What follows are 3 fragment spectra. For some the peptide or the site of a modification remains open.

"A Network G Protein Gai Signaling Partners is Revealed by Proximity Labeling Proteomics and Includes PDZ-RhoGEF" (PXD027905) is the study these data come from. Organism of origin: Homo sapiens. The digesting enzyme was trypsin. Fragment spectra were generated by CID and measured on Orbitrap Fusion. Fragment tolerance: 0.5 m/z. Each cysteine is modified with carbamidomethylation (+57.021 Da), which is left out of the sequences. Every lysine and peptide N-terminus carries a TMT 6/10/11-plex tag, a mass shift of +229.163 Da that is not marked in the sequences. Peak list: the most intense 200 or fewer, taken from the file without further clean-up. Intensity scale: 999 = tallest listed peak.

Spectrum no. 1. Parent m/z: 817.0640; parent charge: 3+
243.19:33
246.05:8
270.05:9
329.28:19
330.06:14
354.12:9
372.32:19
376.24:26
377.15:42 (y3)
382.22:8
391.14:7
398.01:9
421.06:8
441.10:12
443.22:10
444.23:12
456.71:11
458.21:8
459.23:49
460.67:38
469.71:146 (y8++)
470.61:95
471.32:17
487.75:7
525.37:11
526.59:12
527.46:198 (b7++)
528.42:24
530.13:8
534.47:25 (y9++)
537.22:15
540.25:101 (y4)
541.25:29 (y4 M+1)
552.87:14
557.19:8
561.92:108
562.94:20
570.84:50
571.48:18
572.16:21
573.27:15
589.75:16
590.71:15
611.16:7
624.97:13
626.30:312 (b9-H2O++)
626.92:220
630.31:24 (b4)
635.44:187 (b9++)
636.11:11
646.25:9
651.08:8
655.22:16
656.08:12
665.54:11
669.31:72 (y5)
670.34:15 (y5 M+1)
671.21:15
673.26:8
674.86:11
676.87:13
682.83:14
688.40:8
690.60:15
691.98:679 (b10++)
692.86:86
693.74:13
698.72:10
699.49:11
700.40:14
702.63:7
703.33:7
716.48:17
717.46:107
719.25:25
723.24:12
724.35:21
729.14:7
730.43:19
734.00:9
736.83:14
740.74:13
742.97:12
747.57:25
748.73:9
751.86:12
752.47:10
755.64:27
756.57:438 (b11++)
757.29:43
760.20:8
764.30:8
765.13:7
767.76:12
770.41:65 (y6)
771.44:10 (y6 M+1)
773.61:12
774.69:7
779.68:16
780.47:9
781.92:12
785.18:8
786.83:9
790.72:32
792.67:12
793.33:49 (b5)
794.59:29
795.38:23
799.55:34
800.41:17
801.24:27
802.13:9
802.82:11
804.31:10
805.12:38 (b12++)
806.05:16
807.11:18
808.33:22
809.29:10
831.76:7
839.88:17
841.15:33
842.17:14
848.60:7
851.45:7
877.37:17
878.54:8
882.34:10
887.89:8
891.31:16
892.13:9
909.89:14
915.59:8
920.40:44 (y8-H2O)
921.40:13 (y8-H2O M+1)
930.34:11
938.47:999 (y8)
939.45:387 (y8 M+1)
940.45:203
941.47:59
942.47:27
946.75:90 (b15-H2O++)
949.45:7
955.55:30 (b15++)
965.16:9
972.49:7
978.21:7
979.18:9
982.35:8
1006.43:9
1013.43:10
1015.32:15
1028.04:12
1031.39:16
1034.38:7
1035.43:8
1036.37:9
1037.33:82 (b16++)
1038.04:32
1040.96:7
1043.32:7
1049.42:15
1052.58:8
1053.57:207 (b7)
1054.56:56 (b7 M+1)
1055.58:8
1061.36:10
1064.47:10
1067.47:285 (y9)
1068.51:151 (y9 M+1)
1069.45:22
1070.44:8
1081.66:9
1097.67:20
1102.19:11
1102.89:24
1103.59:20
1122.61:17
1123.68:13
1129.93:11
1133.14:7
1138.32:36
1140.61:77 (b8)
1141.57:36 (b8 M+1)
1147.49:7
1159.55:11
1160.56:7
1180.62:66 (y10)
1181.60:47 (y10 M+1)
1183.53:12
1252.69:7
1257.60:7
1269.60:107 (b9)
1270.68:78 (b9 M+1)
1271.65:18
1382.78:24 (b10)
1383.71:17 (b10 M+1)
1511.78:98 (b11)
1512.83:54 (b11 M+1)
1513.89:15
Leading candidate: VN(deam)GEYFLSELEPATEYMAR, 95%
Calculated monoisotopic mass: 2448.1722 Da; Explained intensity: 64%; Protein: Oncostatin-M-specific receptor subunit beta (OSMR, Q99650); Residues: 385-403; Precursor neutral mass: 2448.170 Da

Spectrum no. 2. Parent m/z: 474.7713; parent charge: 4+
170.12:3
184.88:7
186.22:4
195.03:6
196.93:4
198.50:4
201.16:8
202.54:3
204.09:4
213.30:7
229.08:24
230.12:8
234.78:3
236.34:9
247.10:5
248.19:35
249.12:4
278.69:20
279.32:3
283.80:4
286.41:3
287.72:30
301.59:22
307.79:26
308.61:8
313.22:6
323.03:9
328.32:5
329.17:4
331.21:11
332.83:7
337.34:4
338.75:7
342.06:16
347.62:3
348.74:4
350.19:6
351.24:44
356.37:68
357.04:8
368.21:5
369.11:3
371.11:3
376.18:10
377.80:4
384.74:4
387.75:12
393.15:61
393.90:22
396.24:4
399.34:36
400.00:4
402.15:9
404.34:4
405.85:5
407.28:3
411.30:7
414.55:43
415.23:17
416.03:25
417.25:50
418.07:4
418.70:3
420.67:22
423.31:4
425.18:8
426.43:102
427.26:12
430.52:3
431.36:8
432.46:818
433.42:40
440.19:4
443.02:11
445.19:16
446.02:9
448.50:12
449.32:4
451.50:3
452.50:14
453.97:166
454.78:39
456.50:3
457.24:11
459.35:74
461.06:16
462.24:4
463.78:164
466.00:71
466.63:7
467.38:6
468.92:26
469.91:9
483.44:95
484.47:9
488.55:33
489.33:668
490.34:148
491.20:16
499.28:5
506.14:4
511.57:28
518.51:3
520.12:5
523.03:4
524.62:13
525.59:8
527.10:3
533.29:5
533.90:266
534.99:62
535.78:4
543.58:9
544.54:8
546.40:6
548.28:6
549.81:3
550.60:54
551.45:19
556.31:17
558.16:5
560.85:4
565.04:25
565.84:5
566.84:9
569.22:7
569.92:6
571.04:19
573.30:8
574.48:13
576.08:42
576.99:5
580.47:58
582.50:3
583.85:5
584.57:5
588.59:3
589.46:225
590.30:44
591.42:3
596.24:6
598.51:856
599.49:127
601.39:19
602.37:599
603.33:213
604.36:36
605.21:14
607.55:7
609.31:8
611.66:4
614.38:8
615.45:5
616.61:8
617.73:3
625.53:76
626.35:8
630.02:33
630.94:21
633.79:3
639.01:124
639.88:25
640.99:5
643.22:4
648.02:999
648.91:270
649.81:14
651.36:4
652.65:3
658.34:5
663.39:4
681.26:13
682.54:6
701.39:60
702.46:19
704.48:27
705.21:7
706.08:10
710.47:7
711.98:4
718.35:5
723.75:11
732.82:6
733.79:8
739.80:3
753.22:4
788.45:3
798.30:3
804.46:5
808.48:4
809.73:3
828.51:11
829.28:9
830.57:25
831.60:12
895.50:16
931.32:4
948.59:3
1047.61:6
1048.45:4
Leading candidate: none found
Precursor neutral mass: 1895.056 Da

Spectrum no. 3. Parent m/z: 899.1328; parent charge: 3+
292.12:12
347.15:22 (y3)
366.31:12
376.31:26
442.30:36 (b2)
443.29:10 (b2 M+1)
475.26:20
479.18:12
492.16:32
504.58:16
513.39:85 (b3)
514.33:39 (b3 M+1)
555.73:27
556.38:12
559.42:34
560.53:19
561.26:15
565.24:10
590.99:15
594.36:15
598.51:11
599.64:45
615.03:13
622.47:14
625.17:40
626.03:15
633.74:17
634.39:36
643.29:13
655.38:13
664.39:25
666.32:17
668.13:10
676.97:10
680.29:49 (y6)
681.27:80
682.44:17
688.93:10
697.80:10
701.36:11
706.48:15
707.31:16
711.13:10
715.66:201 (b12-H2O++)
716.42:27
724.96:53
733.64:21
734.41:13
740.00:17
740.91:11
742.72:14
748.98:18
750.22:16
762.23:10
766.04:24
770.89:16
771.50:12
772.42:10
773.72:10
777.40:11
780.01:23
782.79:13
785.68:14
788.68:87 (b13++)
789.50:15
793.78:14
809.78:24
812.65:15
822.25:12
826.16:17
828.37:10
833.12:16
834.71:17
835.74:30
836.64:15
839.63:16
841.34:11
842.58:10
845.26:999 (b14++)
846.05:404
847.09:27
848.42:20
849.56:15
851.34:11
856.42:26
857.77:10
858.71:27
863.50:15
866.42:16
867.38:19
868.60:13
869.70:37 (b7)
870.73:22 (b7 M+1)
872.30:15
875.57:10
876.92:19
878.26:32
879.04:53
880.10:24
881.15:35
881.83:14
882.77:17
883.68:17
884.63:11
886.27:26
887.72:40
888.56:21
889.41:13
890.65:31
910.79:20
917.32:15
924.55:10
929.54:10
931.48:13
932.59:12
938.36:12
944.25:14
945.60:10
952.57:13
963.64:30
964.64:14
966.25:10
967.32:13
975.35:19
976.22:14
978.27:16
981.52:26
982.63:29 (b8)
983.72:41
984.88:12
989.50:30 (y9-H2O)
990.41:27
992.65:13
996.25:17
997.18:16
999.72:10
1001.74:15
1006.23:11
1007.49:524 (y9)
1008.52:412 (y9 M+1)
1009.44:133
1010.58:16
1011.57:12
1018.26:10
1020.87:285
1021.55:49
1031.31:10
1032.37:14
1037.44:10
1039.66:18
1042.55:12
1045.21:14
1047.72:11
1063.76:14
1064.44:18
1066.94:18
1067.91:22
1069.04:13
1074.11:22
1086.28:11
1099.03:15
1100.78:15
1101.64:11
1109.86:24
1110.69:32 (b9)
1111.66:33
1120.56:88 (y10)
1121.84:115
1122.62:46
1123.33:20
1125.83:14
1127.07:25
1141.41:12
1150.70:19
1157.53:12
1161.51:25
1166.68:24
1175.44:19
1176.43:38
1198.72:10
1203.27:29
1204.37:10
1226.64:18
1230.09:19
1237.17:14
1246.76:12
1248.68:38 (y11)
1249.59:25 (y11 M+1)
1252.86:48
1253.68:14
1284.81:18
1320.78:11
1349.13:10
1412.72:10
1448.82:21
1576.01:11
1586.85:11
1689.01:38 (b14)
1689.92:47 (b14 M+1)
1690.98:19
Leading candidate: VLAPASTLQSSYQIPTEN(deam)SMTAR, 95%
Calculated monoisotopic mass: 2694.3737 Da; Explained intensity: 41%; Protein: Desmoglein-2 (DSG2, Q14126); Residues: 1050-1072; Precursor neutral mass: 2694.377 Da